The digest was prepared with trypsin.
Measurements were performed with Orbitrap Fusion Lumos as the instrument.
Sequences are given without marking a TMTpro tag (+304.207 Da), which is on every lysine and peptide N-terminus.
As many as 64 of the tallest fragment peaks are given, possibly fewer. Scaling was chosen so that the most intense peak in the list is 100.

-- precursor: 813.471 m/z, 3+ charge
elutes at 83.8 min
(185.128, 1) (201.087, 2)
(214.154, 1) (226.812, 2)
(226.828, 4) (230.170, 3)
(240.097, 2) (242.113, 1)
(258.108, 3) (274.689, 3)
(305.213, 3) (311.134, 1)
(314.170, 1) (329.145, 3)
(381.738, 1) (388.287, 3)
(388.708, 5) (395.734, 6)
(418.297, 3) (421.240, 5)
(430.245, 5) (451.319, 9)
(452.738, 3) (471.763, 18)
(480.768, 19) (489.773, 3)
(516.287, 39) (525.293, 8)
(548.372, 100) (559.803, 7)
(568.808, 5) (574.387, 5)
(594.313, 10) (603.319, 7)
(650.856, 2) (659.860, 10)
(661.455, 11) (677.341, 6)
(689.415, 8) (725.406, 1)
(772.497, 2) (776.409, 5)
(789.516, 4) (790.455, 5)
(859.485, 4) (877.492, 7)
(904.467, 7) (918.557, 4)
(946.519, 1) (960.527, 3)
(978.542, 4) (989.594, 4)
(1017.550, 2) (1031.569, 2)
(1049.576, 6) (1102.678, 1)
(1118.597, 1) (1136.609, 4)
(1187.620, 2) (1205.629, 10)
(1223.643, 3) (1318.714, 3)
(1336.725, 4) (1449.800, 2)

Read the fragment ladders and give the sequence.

A precursor at m/z 813.471 with charge 3+ means a neutral mass of 2437.391 Da.

From the C-terminus, the y series, with water plus one proton (19.018) as its origin:
y1 451.319: +432.301 = K(+304.21)
y2 548.372: +97.053 = P
y3 661.455: +113.083 = L/I
y4 789.516: +128.061 = Q
y5 918.557: +129.041 = E
y6 989.594: +71.037 = A
y7 1102.678: +113.084 = L/I
MH+ exceeds the last y ion by 1335.72, corresponding to a stretch that the mass alone does not identify

b ions, from the N-terminus, starting at a proton (1.007):
b1 418.297: +417.290 = L/I with the terminal +304.21
b 574.387: +156.090 = a mass that would fit R, or G + V
b 689.415: +115.028 = D
b 790.455: +101.040 = T
b 877.492: +87.037 = S
b 978.542: +101.050 = T
b 1049.576: +71.034 = A
b 1136.609: +87.033 = S
b 1223.643: +87.034 = S
b 1336.725: +113.082 = L/I
b 1449.800: +113.075 = L/I

Combined: L[gap 156.090]DTSTASSLLAEQLPK. These steps give only the mass of each gap. Leu and Ile weigh the same, so both are written L.

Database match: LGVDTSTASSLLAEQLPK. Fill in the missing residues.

The gap of 156.090 is GV, calculated 156.090.
Whole peptide: calculated 2437.393 Da, measured 2437.391.

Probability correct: 99%
Fragment matches: internal-LA = 185.128 | internal-AE = 201.087 | internal-EQ-H2O = 240.097 | internal-EQ = 258.108 | y2^2+ = 274.689 | whole tag = 305.213 | internal-AEQ-H2O = 311.134 | internal-LAE = 314.170 | internal-AEQ = 329.145 | b1 = 418.297 | y1 = 451.319 | y2 = 548.372 | b3 = 574.387 | y3 = 661.455 | b4 = 689.415 | y4 = 789.516 | b5 = 790.455 | b6-H2O = 859.485 | b6 = 877.492 | y5 = 918.557 | b7-H2O = 960.527 | b7 = 978.542 | y6 = 989.594 | b8-H2O = 1031.569 | b8 = 1049.576 | y7 = 1102.678 | b9-H2O = 1118.597 | b9 = 1136.609 | b10-H2O = 1205.629 | b10 = 1223.643 | b11-H2O = 1318.714 | b11 = 1336.725 | b12 = 1449.800